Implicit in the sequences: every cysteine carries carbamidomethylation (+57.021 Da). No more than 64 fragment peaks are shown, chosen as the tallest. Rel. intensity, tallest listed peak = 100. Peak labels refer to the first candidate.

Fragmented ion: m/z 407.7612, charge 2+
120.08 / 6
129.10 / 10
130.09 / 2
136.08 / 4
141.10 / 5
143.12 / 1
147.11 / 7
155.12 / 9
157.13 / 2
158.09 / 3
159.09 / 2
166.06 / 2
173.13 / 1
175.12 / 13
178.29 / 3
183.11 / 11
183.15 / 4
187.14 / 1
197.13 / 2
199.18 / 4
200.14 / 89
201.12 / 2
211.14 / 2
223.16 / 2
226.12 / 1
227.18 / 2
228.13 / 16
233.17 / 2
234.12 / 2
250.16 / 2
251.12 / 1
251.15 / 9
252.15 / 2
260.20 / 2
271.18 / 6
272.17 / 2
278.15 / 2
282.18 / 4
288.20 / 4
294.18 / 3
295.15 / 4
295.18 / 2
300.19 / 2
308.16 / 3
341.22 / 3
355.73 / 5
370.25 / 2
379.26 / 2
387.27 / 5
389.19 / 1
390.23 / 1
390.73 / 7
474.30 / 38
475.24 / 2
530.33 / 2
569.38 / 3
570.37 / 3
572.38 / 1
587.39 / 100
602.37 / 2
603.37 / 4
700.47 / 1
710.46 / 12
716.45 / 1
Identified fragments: y1 at 175.12 | y2 at 288.20 | y3 at 387.27 | y4 at 474.30 | y5 at 587.39 | y6 at 700.47 | b2 at 228.13 | b3 at 341.22 | y1-17 at 158.09 | y2-17 at 271.18 | y3-17 at 370.25 | y5-18 at 569.38 | y5-17 at 570.37 | a2 at 200.14 | internal LS-28 at 173.13 | internal LS-18 at 183.11 | internal IL-28 at 199.18 | internal LS at 201.12 | internal IL at 227.18 | internal LSV-18 at 282.18 | internal LSV at 300.19
Best hit: NILSVLR - 99%
Modified residues: none | Calculated mass: 813.5072 Da | Intensity explained: 69% | Backbone bonds with an ion: 6 of 6 | Precursor neutral mass: 813.508 Da | Residues the ladder does not order: none

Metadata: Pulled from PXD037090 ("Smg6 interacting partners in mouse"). Origin (species): Mus musculus. Recorded for this sample: material: chromatoid body from testis; genotype: control (Smg6 floxed, Ngn3-Cre negative); extract: DDX4 immunoprecipitation (chromatoid body isolation). Cleaved with trypsin. MS instrument: LTQ Orbitrap Elite | fragmentation: HCD.